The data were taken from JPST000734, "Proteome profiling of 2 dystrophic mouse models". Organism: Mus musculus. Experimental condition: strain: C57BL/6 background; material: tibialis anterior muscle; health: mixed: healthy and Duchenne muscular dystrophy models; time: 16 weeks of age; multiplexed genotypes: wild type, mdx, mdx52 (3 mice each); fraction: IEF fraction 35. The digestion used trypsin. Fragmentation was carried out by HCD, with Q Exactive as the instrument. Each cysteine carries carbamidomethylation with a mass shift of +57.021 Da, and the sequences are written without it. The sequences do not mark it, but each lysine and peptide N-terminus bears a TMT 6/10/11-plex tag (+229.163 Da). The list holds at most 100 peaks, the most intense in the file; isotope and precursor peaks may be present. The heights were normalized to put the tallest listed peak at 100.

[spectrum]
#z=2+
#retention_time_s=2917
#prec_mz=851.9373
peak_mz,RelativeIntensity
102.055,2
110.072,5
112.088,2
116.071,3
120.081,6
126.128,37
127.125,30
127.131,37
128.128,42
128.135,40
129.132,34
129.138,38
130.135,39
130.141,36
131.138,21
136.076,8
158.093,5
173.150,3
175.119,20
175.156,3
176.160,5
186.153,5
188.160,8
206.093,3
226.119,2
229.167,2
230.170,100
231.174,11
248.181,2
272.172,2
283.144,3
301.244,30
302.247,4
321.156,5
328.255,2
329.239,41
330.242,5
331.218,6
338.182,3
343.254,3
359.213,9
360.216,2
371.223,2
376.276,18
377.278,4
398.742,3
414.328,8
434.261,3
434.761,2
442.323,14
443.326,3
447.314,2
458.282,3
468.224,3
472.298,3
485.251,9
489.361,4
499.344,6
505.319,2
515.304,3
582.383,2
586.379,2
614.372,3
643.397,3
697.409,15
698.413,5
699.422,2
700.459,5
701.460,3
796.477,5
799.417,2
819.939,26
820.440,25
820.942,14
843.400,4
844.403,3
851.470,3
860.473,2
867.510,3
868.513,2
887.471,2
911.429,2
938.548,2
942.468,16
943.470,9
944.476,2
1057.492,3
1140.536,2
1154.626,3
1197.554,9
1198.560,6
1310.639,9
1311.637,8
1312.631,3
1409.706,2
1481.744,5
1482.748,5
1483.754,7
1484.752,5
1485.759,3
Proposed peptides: {"VIGM[Oxidation]DVAASEFYR": 0.99}
Mods: oxidation on M4 | Theoretical neutral mass: 1701.8599 Da
Fragment matches: immonium E = 102.055; immonium R-NH3 = 112.088; immonium F = 120.081; reporter = 126.128; reporter = 127.125; reporter = 127.131; reporter = 128.128; reporter = 128.135; reporter = 129.132; reporter = 129.138; reporter = 130.135; reporter = 130.141; reporter = 131.138; immonium Y = 136.076; y1-NH3 = 158.093; y1 = 175.119; cleaved tag = 230.170; cleaved tag iso1 = 231.174; a1 = 301.244; a1 iso1 = 302.247; y2-NH3 = 321.156; b1 = 329.239; b1 iso1 = 330.242; y2 = 338.182; a2 = 414.328; b2 = 442.323; b2 iso1 = 443.326; y3-NH3 = 468.224; y3 = 485.251; b3 = 499.344; b4-CH4SO = 582.383; b5-CH4SO = 697.409; b5-CH4SO iso1 = 698.413; b5-CH4SO iso2 = 699.422; b6-CH4SO = 796.477; precursor-CH4SO^2+ = 819.939; precursor-CH4SO^2+ iso1 = 820.440; precursor-CH4SO^2+ iso2 = 820.942; y7 = 843.400; y7 iso1 = 844.403; b6 = 860.473; b7-CH4SO = 867.510; b7-CH4SO iso1 = 868.513; b8-CH4SO = 938.548; y8 = 942.468; y8 iso1 = 943.470; y8 iso2 = 944.476; y9 = 1057.492; y10-CH4SO = 1140.536; b10-CH4SO = 1154.626; y11-CH4SO = 1197.554; y11-CH4SO iso1 = 1198.560; y12-CH4SO = 1310.639; y12-CH4SO iso1 = 1311.637; y12-CH4SO iso2 = 1312.631